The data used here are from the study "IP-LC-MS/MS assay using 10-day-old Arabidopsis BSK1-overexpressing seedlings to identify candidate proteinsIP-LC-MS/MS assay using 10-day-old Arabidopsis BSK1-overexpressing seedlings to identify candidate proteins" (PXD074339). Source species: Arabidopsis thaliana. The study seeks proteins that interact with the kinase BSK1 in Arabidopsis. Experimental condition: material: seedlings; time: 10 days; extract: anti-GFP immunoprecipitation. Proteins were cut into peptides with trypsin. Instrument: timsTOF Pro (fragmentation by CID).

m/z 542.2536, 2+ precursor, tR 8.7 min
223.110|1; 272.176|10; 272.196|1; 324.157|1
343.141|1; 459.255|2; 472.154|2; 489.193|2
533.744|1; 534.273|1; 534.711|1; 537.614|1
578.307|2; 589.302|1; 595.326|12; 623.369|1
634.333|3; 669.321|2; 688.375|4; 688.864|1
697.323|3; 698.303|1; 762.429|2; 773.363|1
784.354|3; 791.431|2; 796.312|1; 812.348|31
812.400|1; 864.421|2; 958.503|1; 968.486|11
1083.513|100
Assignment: DC[Carbamidomethyl]GRPPEPR - high
Mods: carbamidomethylation on C2; Chemical formula: C43H70N16O15S; Calculated mass: 1082.4927 Da; Share of listed intensity explained: 83%; Precursor neutral mass: 1082.493 Da; Order taken from the database: C2-R4, P5-E7, P8-R9
Fragment ions:
- 272.176: y2
- 595.326: y5
- 968.486: y8
- 489.193: b4
- 812.348: b7
- 578.307: y5-NH3
- 791.431: y7-NH3
- 784.354: a7
- 533.744: p-NH3²⁺
- 1083.513: p
- 324.157: int(PPE)